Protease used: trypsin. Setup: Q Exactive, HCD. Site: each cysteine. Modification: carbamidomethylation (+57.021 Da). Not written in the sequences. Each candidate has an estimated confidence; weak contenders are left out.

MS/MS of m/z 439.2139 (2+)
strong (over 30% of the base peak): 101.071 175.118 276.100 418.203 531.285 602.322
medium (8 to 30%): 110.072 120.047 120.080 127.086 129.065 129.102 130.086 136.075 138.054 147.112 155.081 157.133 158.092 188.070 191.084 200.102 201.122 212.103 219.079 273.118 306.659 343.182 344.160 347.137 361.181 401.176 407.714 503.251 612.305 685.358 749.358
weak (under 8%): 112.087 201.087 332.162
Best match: GAM(ox)ALGADR [firm]
Calculated mass: 876.4124 Da
Precursor error: +1.0 ppm
Explained intensity: 66%
Bonds covered: 6 of 8
Neutral mass: 876.413 Da
Fragment ions: a2 (101.071); imm R-NH3 (112.087); b2 (129.065); y1-NH3 (158.092); y1 (175.118); int(AM(ox)-CO) (191.084); b3-CH4SO (212.103); int(AM(ox)) (219.079); y2-NH3 (273.118); b3 (276.100); int(M(ox)AL) (332.162); b4 (347.137); y3 (361.181); y4-NH3 (401.176); y4 (418.203); y5 (531.285); y6 (602.322); y7-CH4SO (685.358); y7 (749.358)